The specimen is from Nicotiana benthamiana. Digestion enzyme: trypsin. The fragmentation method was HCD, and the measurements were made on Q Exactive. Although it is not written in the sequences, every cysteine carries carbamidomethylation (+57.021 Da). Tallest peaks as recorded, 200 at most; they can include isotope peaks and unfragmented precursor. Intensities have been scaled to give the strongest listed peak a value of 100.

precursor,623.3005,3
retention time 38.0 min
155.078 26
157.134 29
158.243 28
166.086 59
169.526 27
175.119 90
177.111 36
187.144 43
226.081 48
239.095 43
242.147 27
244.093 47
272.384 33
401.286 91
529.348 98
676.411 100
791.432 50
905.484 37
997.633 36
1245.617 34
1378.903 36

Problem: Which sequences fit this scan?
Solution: ENINSFEENDFQILR
Est. probability: 0.99

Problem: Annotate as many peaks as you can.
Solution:
y_1 175.119
y_3 401.286
y_4 529.348
y_5 676.411
y_6 791.432
y_7 905.484
b_2 244.093
b_2-H2O 226.081

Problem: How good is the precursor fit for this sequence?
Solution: Expected m/z 623.2989; deviation +2.6 ppm.

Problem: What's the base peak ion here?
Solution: m/z 676.411 = y_5; the last 5 residues (FQILR), charge 1+.

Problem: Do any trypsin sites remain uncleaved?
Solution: The peptide contains none.